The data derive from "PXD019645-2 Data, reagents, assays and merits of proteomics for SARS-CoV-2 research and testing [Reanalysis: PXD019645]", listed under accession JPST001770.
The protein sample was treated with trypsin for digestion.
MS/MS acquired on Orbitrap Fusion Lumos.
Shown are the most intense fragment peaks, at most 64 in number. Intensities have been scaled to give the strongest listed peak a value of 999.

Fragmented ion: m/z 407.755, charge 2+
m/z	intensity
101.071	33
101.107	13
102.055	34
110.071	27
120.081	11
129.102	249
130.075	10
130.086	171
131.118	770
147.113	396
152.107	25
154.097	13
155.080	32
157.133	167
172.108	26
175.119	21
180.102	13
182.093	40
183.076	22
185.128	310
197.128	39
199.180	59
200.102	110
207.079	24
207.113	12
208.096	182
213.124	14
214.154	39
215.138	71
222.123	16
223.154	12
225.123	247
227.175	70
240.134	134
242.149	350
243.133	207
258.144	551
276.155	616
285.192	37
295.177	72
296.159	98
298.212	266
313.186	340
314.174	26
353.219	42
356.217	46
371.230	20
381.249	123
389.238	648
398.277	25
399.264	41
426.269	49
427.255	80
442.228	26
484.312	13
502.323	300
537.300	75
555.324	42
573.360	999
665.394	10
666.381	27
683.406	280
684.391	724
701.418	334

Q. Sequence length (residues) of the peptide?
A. Peptide length = 7 residues.

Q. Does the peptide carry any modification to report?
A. No modification to report.

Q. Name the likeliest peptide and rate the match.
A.
#1 LQALLEK (85%)
#2 IQAILEK (10%)

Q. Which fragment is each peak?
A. 147.113 = y1 +K, 276.155 = y2 +E, 389.238 = y3 +L, 502.323 = y4 +L, 573.360 = y5 +A, 701.418 = y6 +Q, 242.149 = b2 +LQ, 313.186 = b3 +A, 426.269 = b4 +L, 129.102 = y1-H2O, 130.086 = y1-NH3, 258.144 = y2-H2O, 371.230 = y3-H2O, 484.312 = y4-H2O, 683.406 = y6-H2O, 684.391 = y6-NH3, 225.123 = b2-NH3, 295.177 = b3-H2O, 296.159 = b3-NH3, 214.154 = a2, 285.192 = a3, 398.277 = a4, 157.133 = internal AL-CO, 172.108 = internal QA-CO, 185.128 = internal AL, 199.180 = internal LL-CO, 200.102 = internal QA, 215.138 = internal LE-CO, 227.175 = internal LL, 243.133 = internal LE, 298.212 = internal ALL, 356.217 = internal LLE, 427.255 = internal ALLE, 101.071 = Imm-Q, 101.107 = Imm-K, 102.055 = Imm-E

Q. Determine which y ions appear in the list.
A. y1, y2, y3, y4, y5 and y6.

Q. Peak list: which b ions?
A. b2, b3 and b4.

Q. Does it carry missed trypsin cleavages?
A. No missed sites.